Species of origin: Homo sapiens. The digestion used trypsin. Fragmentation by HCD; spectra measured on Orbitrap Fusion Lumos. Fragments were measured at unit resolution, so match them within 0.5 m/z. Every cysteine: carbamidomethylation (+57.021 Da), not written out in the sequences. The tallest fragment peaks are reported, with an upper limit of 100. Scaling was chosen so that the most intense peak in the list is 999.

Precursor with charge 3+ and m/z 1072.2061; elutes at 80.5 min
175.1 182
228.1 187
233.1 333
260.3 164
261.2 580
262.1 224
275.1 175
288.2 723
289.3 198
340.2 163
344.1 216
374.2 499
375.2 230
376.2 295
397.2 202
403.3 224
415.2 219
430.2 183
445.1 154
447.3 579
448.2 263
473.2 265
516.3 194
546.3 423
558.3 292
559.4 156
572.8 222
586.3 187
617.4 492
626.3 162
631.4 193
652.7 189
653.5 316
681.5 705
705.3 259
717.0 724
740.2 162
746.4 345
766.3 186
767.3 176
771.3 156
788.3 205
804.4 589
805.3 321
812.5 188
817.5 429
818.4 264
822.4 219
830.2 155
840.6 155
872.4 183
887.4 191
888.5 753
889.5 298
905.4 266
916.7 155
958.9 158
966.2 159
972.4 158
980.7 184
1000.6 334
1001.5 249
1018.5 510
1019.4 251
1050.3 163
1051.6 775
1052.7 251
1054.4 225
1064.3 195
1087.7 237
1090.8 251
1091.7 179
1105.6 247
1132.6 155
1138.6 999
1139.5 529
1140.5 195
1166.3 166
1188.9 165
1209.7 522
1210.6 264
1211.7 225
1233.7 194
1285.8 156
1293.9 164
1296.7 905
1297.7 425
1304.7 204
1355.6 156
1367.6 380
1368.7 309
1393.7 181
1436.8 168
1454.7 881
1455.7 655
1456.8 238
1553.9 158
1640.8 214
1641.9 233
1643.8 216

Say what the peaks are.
[(275.1, "y3"), (376.2, "y4"), (447.3, "y5"), (546.3, "y6"), (617.4, "y7"), (746.4, "y8"), (817.5, "y9"), (888.5, "y10"), (1051.6, "y11"), (1138.6, "y12"), (1209.7, "y13"), (1296.7, "y14"), (1367.6, "y15"), (1454.7, "y16"), (1553.9, "y17"), (1640.8, "y18"), (705.3, "b6"), (804.4, "b7"), (905.4, "b8"), (1018.5, "b9"), (1105.6, "b10"), (1233.7, "b12"), (1304.7, "b13"), (681.5, "b14++"), (717.0, "b15++"), (887.4, "b8-H2O"), (1643.8, "b18-H2O"), (822.4, "b18-H2O++"), (430.2, "b4-H2O or y5-NH3"), (805.3, "b7 isotope"), (818.4, "y9 isotope"), (889.5, "y10 isotope"), (1019.4, "b9 isotope"), (1052.7, "y11 isotope"), (1139.5, "y12 isotope"), (1210.6, "y13 isotope"), (1297.7, "y14 isotope"), (1368.7, "y15 isotope"), (1455.7, "y16 isotope"), (1641.9, "y18 isotope")]

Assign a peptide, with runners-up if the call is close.
YGVQEQVTISGAAGAAASVSASASYAAEAVATGAK
Certainty: 99%

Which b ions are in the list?
b6, b7, b8, b9, b10, b12, b13, b14 and b15.

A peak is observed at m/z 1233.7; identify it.
Ion: b12. m/z: 1233.7. Corresponds to the first 12 residues (YGVQEQVTISGA), charge 1+.

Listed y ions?
y3, y4, y5, y6, y7, y8, y9, y10, y11, y12, y13, y14, y15, y16, y17 and y18.